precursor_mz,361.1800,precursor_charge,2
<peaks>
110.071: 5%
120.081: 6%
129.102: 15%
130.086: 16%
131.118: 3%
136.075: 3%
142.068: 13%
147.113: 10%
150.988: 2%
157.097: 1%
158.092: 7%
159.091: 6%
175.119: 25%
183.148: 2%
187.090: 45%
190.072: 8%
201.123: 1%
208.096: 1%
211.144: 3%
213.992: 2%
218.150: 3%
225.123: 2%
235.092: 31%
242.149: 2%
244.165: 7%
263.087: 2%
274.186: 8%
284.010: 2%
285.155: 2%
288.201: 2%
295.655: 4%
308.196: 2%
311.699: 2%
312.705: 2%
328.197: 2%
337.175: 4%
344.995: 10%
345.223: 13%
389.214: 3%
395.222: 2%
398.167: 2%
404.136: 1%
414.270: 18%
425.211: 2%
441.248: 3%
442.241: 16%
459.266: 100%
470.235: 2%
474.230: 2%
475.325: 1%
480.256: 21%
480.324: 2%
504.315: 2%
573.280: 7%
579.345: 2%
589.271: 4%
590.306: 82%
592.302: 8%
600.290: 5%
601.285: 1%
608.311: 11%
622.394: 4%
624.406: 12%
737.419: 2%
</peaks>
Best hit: MMNGLR [good, 90%]
Formula: C28H52N10O8S2
Calculated mass: 720.3411 Da
Precursor error: +6.0 ppm
Matched intensity: 50%
Protein: UDP-glucose:glycoprotein glucosyltransferase 2 (UGGT2, Q9NYU1)
Protein positions: 406-411
Species: Homo sapiens
Observed mass: 720.345 Da
Interpreted peaks: 459.266 is y4, 590.306 is y5, 235.092 is a2, 175.119 is y1, 442.241 is y4-17, 345.223 is y3, 573.280 is y5-17, 158.092 is y1-17, 295.655 is y5(2+), 263.087 is b2, 285.155 is internal NGL, 288.201 is y2, 328.197 is y3-17

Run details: The material is from Homo sapiens. Proteins were digested with trypsin. Dissociation method: HCD.